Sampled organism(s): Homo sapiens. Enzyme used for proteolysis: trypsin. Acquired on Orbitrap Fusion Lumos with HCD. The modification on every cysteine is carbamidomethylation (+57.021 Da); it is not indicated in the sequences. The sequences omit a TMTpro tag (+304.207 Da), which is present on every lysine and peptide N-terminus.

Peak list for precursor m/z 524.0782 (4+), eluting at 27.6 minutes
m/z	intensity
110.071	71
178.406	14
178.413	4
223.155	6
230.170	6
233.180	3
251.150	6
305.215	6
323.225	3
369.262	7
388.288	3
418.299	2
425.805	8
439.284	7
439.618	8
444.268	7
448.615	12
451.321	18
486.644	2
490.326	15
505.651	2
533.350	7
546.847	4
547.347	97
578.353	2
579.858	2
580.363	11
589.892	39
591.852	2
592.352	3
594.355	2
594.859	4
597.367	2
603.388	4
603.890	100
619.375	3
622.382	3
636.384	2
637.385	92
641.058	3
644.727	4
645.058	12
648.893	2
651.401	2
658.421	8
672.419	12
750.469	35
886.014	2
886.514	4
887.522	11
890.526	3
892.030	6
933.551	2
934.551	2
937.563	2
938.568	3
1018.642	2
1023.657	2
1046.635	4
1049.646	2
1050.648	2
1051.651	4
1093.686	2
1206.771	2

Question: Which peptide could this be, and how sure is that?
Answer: KIENIHIGEK
Estimated confidence: very high

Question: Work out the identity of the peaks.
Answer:
- b5++, 603.890
- b4++, 547.347
- y3, 637.385
- H immonium, 110.071
- y4, 750.469
- y1, 451.321
- b3++, 490.326
- b6++, 672.419
- b6+++, 448.615
- y2, 580.363
- y5, 887.522
- b2++, 425.805
- y5++, 444.268
- b1++, 369.262
- whole tag, 305.215
- internal IH-CO, 223.155
- internal IH, 251.150
- y3-H2O, 619.375
- b4, 1093.686
- b5, 1206.771